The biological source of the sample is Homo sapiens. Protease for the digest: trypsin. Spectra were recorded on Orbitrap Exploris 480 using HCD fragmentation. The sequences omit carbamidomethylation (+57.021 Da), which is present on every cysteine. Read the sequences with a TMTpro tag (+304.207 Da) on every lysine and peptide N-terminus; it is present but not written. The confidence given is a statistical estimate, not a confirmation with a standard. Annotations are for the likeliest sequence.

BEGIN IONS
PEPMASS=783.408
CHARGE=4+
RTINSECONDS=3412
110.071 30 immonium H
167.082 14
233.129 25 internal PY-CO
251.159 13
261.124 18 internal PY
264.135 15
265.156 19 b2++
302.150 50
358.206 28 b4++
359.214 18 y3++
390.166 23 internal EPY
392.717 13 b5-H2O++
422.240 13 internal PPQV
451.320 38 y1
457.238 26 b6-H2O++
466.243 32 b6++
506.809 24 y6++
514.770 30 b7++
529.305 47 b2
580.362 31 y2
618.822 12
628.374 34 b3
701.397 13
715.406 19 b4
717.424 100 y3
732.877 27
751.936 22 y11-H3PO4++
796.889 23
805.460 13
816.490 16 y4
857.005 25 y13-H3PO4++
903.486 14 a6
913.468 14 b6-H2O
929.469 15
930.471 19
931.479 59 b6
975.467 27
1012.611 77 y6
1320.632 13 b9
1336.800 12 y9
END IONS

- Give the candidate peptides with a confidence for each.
  SHVSSEPYEPIS(ph)PPQVPVVHEK, near certain, 99%

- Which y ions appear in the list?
  y1, y2, y3, y4, y6 and y9.